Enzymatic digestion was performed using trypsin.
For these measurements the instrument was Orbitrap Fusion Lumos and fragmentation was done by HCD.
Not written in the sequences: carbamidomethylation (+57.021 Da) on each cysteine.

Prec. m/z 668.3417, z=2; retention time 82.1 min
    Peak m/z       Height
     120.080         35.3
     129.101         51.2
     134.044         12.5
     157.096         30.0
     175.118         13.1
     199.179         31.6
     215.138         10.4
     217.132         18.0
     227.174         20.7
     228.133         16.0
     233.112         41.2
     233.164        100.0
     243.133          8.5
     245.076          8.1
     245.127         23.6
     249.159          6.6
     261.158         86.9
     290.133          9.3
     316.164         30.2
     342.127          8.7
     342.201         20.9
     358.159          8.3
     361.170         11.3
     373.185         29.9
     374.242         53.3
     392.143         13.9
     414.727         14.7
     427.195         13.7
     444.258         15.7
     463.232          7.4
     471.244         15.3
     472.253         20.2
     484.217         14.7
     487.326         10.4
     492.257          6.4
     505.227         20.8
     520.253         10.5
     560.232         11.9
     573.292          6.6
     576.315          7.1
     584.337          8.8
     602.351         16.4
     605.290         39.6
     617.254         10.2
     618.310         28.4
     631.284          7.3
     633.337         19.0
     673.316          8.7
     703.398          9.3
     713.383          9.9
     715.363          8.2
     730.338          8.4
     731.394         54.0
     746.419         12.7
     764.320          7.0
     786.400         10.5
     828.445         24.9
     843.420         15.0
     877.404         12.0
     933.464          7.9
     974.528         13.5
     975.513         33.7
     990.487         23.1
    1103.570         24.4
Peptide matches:
* FILLDEPFAGVD (confident)
Theoretical neutral mass: 1334.6758 Da | Precursor mass error: -5.2 ppm | Explained intensity: 71% | Bond coverage: 10 of 11
Matched peaks: y1 (134.044) | y2 (233.112) | y3 (290.133) | y4 (361.170) | y6 (605.290) | b2 (261.158) | b3 (374.242) | b4 (487.326) | b5 (602.351) | b6 (731.394) | b7 (828.445) | b8 (975.513) | b10 (1103.570) | b5-H2O (584.337) | b6-H2O (713.383) | a2 (233.164) | a6 (703.398) | int. GV-CO (129.101) | int. GV (157.096) | int. IL-CO (199.179) | int. PF-CO (217.132) | int. IL (227.174) | int. AGV (228.133) | int. DE (245.076) | int. PF (245.127) | int. PFA (316.164) | int. DEP (342.127) | int. LLD (342.201) | int. LDE (358.159) | int. PFAG (373.185) | int. LLDE (471.244) | int. PFAGV (472.253) | imm. F (120.080)